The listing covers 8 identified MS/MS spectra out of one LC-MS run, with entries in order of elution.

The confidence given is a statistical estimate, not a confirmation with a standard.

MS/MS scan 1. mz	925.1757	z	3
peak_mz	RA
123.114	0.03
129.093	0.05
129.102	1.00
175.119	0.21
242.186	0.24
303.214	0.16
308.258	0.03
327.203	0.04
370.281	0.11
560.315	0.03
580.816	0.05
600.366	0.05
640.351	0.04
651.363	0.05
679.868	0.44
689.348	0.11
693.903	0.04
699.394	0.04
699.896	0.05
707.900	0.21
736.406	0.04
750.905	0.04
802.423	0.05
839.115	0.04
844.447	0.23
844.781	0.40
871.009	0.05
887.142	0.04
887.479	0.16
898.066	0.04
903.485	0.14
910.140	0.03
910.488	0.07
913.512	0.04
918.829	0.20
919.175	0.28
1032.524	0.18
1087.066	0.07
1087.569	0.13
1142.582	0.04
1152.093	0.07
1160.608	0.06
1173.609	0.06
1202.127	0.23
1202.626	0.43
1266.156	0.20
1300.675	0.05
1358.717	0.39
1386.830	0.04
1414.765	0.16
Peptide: LKKTETQEKNTLPTKETIEQEKR via the M+1 peak
Est. probability: 0.90
Lower-ranked matches: none found
Identified fragments: 175.119 is y(1), 242.186 is b(2), 303.214 is y(2), 327.203 is int PTK, 370.281 is b(3), 560.315 is y(4), 580.816 is y(9)++, 600.366 is b(5), 651.363 is b(11)++, 679.868 is y(11)++, 689.348 is y(5), 699.394 is b(12)-NH3++, 699.896 is b(12)-NH3++ isotope, 707.900 is b(12)++, 736.406 is y(12)++, 844.447 is y(21)+++, 844.781 is y(21)+++ isotope, 871.009 is b(15)++, 887.142 is y(22)+++, 887.479 is y(22)+++ isotope, 903.485 is y(7), 918.829 is precursor-H2O+++, 919.175 is precursor-NH3+++, 1032.524 is y(8), 1087.066 is y(18)++, 1087.569 is y(18)++ isotope, 1142.582 is y(19)-H2O++, 1160.608 is y(9), 1202.127 is y(20)++, 1202.626 is y(20)++ isotope, 1266.156 is y(21)++, 1358.717 is y(11), 1414.765 is b(12)

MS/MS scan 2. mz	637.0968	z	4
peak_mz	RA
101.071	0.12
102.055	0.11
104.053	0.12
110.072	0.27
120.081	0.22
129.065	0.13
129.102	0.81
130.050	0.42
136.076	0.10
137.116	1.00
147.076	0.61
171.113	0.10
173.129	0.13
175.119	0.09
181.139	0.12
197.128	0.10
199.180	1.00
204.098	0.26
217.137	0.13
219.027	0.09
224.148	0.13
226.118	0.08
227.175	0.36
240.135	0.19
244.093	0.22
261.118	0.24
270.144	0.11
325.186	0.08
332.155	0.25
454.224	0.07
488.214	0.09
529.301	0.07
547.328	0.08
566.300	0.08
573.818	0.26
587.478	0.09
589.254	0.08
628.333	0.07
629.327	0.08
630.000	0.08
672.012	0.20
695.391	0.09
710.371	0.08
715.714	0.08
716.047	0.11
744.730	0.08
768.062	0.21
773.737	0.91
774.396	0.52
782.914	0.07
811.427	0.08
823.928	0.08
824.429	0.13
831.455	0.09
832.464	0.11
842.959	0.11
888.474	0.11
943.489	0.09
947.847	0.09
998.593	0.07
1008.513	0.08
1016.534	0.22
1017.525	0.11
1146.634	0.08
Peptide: IISSIEQKEENKGGEDKLKMIR
Est. probability: 0.90
Lower-ranked matches: none found
Identified fragments: 101.071 is immonium Q, 102.055 is immonium E, 104.053 is immonium M, 175.119 is y(1), 199.180 is a(2), 227.175 is b(2), 244.093 is int GGE, 547.328 is y(4), 573.818 is y(10)++, 629.327 is b(17)+++, 715.714 is y(18)+++, 716.047 is y(18)+++ isotope, 744.730 is y(19)+++, 773.737 is y(20)+++, 811.427 is y(21)+++, 823.928 is y(14)++, 824.429 is y(14)++ isotope, 943.489 is b(17)++, 1016.534 is y(17)++, 1146.634 is y(10)

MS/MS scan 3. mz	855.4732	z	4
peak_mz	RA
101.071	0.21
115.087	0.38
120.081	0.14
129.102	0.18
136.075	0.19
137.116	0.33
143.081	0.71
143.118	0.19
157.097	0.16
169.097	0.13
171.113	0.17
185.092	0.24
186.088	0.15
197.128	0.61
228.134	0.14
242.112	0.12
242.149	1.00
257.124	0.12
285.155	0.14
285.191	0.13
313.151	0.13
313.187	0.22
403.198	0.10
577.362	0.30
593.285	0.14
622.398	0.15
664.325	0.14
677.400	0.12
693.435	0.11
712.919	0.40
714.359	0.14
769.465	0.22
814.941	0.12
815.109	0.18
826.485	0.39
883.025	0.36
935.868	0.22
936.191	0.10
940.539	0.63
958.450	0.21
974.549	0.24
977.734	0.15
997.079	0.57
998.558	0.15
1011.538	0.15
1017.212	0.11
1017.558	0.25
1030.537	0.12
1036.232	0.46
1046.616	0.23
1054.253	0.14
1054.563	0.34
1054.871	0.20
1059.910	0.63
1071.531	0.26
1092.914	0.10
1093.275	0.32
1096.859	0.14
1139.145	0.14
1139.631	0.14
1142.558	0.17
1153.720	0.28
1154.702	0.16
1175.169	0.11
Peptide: AAVAGEDGRMIAGQVLDINLAAEPKVNRGKAGVK
Est. probability: 0.99
Lower-ranked matches: none found
Identified fragments: 101.071 is immonium Q, 115.087 is a(2), 129.102 is y(1)-H2O, 143.081 is b(2), 143.118 is int AV-CO, 157.097 is int GV, 171.113 is int AV, 186.088 is int GQ, 228.134 is int QV, 242.149 is b(3), 257.124 is int AGQ, 285.155 is int GQV, 285.191 is y(3)-H2O, 313.187 is b(4), 577.362 is y(11)++, 664.325 is b(14)++, 677.400 is y(13)++, 712.919 is y(14)++, 769.465 is y(15)++, 826.485 is y(16)++, 883.025 is y(17)++, 935.868 is y(27)+++, 940.539 is y(18)++, 958.450 is b(10), 997.079 is y(19)++, 1017.212 is y(29)+++, 1036.232 is y(30)+++, 1046.616 is y(20)++, 1059.910 is y(31)+++, 1071.531 is b(11), 1139.145 is y(22)++, 1142.558 is b(12), 1153.720 is y(11)

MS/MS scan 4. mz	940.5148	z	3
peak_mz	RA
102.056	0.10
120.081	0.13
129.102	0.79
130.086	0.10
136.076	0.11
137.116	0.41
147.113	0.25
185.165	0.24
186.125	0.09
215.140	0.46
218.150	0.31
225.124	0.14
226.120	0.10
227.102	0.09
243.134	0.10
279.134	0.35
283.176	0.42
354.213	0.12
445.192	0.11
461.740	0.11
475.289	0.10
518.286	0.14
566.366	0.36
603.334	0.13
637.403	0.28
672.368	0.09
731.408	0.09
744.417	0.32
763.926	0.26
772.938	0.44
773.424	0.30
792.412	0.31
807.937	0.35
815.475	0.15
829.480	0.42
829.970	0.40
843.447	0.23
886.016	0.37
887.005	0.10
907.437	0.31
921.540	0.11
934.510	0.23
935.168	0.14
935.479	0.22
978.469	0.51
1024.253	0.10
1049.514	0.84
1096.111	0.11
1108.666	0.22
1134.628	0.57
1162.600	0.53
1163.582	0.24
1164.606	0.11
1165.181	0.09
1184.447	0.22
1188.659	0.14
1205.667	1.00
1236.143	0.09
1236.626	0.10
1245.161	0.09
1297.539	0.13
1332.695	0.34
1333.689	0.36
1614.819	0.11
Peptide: ELSDIAHRIVAPGKGILAADESTGSIAK
Est. probability: 0.99
Lower-ranked matches: none found
Identified fragments: 102.056 is a(1), 129.102 is y(1)-H2O, 130.086 is y(1)-NH3, 147.113 is y(1), 186.125 is int GK, 215.140 is a(2), 218.150 is y(2), 225.124 is b(2)-H2O, 226.120 is int APG, 243.134 is b(2), 283.176 is int PGK, 354.213 is int APGK, 445.192 is b(4), 461.740 is b(8)++, 475.289 is y(5), 518.286 is b(9)++, 566.366 is int PGKGIL, 603.334 is b(11)++, 744.417 is b(14)++, 763.926 is b(15)-H2O++, 772.938 is b(15)++, 792.412 is y(8), 807.937 is y(17)++, 829.480 is b(16)++, 843.447 is y(18)++, 886.016 is b(17)++, 907.437 is y(9), 921.540 is b(18)++, 934.510 is precursor-H2O+++, 978.469 is y(10), 1049.514 is y(11), 1096.111 is y(22)++, 1134.628 is b(10), 1162.600 is y(12), 1164.606 is b(23)-NH3++, 1188.659 is b(11)-NH3, 1205.667 is b(11), 1236.143 is b(25)-H2O++, 1236.626 is b(25)-NH3++, 1245.161 is b(25)++, 1332.695 is y(14), 1333.689 is y(14) isotope

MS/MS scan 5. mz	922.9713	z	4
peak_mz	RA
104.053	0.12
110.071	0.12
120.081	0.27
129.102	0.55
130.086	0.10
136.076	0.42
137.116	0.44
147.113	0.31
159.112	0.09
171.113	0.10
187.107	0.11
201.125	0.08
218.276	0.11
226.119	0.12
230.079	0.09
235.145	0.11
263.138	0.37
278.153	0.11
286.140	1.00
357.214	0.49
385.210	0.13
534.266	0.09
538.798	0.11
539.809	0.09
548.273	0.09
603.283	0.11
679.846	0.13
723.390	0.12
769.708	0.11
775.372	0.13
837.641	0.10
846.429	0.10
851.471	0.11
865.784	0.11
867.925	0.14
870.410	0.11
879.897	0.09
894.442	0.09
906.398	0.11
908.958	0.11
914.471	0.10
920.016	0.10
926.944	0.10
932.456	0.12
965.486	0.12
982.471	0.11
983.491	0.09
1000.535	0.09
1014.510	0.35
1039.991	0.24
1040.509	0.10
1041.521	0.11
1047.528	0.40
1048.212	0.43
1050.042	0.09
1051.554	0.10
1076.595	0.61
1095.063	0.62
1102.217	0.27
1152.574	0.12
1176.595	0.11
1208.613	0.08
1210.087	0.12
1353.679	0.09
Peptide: LGDVYVNDAFGTAHRAHSSMVGVNLPQKAGGFLMK via the M+1 peak
Est. probability: 0.85
Lower-ranked matches: other [0.15]
Identified fragments: 104.053 is immonium M, 110.071 is immonium H, 120.081 is immonium F, 129.102 is y(1)-H2O, 130.086 is y(1)-NH3, 136.076 is immonium Y, 147.113 is y(1), 171.113 is b(2), 278.153 is y(2), 286.140 is b(3), 357.214 is a(4), 385.210 is b(4), 538.798 is y(10)++, 548.273 is b(5), 723.390 is y(7), 851.471 is y(8), 914.471 is y(26)+++, 1014.510 is y(29)+++, 1047.528 is y(30)+++, 1076.595 is y(10)

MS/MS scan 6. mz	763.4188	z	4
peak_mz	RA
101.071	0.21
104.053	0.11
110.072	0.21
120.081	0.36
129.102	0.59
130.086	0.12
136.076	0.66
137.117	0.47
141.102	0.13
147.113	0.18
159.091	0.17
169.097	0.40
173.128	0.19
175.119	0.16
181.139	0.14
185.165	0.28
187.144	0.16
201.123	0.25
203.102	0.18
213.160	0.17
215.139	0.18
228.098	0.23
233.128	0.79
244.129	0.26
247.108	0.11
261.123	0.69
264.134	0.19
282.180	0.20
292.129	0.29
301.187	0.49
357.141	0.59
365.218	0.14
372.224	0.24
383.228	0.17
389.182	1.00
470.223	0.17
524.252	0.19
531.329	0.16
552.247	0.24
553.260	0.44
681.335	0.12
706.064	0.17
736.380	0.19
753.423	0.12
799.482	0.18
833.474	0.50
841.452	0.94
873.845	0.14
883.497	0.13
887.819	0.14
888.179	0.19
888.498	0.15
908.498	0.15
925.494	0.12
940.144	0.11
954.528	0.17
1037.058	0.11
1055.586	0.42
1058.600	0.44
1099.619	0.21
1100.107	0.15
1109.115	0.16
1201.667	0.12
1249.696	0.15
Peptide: PYQYPALTPEQKKELSDIAHRIVAPGK via the M+1 peak
Est. probability: 0.90
Lower-ranked matches: none found
Identified fragments: 101.071 is immonium Q, 110.072 is immonium H, 129.102 is y(1)-H2O, 130.086 is y(1)-NH3, 136.076 is immonium Y, 147.113 is y(1), 233.128 is a(2), 261.123 is b(2), 282.180 is int PAL, 301.187 is y(3), 372.224 is y(4), 383.228 is int PALT, 389.182 is b(3), 524.252 is a(4), 531.329 is y(10)++, 552.247 is b(4), 706.064 is y(19)+++, 753.423 is y(14)++, 833.474 is y(23)+++, 887.819 is y(24)+++, 1058.600 is y(19)++, 1100.107 is y(20)-H2O++, 1109.115 is y(20)++, 1249.696 is y(23)++

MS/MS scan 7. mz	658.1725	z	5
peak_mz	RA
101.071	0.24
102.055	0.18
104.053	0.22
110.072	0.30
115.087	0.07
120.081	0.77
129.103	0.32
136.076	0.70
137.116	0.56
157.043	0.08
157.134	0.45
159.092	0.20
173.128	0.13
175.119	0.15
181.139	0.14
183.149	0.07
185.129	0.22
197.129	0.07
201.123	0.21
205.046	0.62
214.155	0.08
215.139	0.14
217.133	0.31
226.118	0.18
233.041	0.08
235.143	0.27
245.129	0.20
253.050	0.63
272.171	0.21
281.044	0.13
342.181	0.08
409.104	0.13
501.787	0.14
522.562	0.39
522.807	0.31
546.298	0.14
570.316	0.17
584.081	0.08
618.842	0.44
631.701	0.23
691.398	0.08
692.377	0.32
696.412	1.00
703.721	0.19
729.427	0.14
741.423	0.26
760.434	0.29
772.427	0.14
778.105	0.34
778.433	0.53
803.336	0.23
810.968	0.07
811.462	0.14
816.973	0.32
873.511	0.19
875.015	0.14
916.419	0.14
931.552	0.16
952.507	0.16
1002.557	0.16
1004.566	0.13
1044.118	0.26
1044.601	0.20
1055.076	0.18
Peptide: ALPFWNEEIVPQIKEGKRVLIAAHGNSLR via the M+1 peak
Est. probability: 0.90
Lower-ranked matches: none found
Identified fragments: 101.071 is immonium Q, 102.055 is immonium E, 110.072 is immonium H, 120.081 is immonium F, 157.134 is a(2), 159.092 is immonium W, 175.119 is y(1), 185.129 is b(2), 342.181 is y(6)++, 546.298 is y(5), 696.412 is y(19)+++, 729.427 is y(20)+++, 803.336 is int PFWNEE, 810.968 is y(15)++, 811.462 is y(15)++ isotope, 875.015 is y(16)++, 931.552 is y(17)++, 1044.118 is y(19)++

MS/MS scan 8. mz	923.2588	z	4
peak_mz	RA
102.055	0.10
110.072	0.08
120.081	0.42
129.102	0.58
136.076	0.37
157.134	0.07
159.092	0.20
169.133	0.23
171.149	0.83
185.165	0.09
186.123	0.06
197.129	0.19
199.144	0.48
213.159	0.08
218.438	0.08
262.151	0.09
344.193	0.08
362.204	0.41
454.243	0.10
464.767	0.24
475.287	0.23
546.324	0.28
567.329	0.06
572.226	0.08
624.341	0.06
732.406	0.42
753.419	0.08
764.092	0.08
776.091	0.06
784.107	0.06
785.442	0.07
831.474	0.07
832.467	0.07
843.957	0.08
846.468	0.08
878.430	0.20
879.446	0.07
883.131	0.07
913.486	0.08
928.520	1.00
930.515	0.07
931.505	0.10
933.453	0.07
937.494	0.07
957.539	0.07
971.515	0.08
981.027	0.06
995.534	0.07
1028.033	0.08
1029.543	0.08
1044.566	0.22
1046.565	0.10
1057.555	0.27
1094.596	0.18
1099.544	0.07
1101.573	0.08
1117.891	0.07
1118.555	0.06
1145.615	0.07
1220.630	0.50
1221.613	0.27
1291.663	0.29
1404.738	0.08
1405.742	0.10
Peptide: VVFEQTKVIADNVKDWSKVVLAYEPVWAIGTGK
Est. probability: 0.90
Lower-ranked matches: none found
Identified fragments: 102.055 is immonium E, 120.081 is immonium F, 129.102 is y(1)-H2O, 136.076 is immonium Y, 159.092 is immonium W, 169.133 is int PV-CO, 171.149 is a(2), 185.165 is int VI-CO, 186.123 is y(2)-H2O, 197.129 is int PV, 199.144 is b(2), 213.159 is int VI, 344.193 is y(4)-H2O, 362.204 is y(4), 454.243 is int PVWA, 464.767 is y(9)++, 475.287 is y(5), 546.324 is y(6), 567.329 is int PVWAI, 732.406 is y(7), 831.474 is y(8), 832.467 is b(7), 843.957 is b(15)++, 928.520 is y(9), 971.515 is b(17)-H2O++, 1044.566 is b(18)++, 1057.555 is y(10), 1220.630 is y(11), 1291.663 is y(12), 1404.738 is y(13), 1405.742 is y(13) isotope

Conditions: Organism of origin: Homo sapiens. The sample: strain: MCF-7; material: cell lysate; method: SILAC, Q Exactive; silac pair: MCF-7 vs MCF-7 control. Protein cleavage by trypsin. Dissociation method: HCD.